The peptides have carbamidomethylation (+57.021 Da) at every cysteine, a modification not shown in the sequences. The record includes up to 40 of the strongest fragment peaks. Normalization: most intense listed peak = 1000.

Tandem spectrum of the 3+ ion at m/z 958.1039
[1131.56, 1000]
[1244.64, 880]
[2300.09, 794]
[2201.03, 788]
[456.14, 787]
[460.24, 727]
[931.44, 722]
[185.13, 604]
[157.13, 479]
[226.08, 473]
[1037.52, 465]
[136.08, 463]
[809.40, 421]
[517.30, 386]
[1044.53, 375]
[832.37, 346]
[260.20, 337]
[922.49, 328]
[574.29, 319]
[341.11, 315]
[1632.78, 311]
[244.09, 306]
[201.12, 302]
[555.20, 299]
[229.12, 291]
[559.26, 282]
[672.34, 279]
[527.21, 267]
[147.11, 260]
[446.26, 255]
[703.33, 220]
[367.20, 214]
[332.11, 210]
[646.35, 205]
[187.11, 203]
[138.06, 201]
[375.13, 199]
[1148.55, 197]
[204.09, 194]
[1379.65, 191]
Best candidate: ENDDVVSEDLVQQDVQDLYEAGELK + a sodium ion in place of a proton (+21.982 Da) (site open) (0.90)
Measured neutral mass: 2871.290 Da
Marked peaks:
* 136.08 = immonium Y
* 147.11 = y1
* 187.11 = internal VS
* 201.12 = internal DL-CO
* 226.08 = b2-H2O
* 229.12 = internal DL
* 244.09 = b2
* 260.20 = y2
* 341.11 = b3-H2O
* 446.26 = y4
* 456.14 = b4-H2O
* 517.30 = y5
* 574.29 = y10-H2O++
* 646.35 = y6
* 809.40 = y7
* 922.49 = y8
* 1037.52 = y9
* 1148.55 = y10-NH3
* 2201.03 = y19
* 2300.09 = y20

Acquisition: Source species: Mus musculus. The sample: strain: NOD; material: pancreatic islets. Proteins were subjected to digestion with trypsin. Acquisition was done on timsTOF. These are deconvoluted peaks, so an ion of higher charge, the precursor included, can appear at its 1+ m/z.